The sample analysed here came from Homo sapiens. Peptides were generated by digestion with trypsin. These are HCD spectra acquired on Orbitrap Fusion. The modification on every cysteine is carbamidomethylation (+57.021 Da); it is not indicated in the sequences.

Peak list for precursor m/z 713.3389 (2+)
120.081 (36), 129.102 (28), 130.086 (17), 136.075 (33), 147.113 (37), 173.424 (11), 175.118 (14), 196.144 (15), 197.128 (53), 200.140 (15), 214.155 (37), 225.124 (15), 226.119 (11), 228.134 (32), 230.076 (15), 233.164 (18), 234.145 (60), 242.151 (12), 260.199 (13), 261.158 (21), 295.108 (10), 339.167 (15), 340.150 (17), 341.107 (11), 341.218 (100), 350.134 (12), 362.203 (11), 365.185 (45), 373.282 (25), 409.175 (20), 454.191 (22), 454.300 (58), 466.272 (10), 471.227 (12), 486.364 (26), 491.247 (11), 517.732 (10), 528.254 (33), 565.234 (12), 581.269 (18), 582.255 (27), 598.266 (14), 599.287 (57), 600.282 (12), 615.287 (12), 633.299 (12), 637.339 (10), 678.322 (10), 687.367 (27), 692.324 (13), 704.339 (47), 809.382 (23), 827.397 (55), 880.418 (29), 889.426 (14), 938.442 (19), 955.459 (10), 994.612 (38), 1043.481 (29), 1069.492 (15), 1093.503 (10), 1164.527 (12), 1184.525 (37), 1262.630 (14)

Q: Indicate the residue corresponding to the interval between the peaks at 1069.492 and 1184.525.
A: The difference is 115.033, which corresponds to aspartate (D), residue mass 115.027.

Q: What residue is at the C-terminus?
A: K, lysine.

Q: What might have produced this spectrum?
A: QLDNQLDAYMSK, probability 0.99

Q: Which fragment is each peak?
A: y1 147.113; y2 234.145; y3 365.185; y4 528.254; y8 955.459; y9 1069.492; y10 1184.525; b2 242.151; b4 471.227; b5 599.287; b7 827.397; y1-H2O 129.102; y1-NH3 130.086; y8-NH3 938.442; b2-NH3 225.124; b3-H2O 339.167; b3-NH3 340.150; b4-NH3 454.191; b5-H2O 581.269; b5-NH3 582.255; b7-H2O 809.382; b8-H2O 880.418; b9-H2O 1043.481; a2 214.155; parent-H2O²⁺ 704.339; int. DN 230.076; int. DAY 350.134; Imm-Y 136.075